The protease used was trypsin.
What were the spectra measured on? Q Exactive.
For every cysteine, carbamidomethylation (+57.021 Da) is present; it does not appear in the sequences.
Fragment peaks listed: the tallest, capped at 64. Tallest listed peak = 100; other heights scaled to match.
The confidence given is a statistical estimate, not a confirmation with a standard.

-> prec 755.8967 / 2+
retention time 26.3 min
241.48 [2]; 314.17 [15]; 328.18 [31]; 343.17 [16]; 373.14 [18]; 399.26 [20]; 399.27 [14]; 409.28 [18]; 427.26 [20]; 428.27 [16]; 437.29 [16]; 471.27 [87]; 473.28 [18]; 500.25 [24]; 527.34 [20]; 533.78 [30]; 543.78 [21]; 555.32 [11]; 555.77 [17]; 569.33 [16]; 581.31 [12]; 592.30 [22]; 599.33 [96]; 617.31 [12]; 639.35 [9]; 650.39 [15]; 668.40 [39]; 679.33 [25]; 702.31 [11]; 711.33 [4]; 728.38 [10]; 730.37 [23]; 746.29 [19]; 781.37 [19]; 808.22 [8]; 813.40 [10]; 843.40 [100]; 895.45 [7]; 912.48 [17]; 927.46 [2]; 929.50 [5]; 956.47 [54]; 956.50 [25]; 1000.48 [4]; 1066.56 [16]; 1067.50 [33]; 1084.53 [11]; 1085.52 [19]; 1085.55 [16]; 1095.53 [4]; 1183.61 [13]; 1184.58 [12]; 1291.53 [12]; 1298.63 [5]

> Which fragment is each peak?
{"int(VDV)": 314.17, "b3": 328.18, "int(DEQ)": 373.14, "a4": 399.26, "b4": 427.26, "y4": 471.27, "b5": 555.32, "y10²⁺": 592.30, "y5": 599.33, "b6-H2O": 650.39, "b6": 668.40, "y6": 728.38, "y7": 843.40, "b8-NH3": 895.45, "b8": 912.48, "y8": 956.47, "y9-NH3": 1067.50, "y9": 1084.53, "y10": 1183.61, "y11": 1298.63}

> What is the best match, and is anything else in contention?
LVDVQLDEQPQAR
Est. probability: 99%

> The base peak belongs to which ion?
The ion observed at m/z 843.40 is y7. It represents the last 7 residues (DEQPQAR), charge 1+.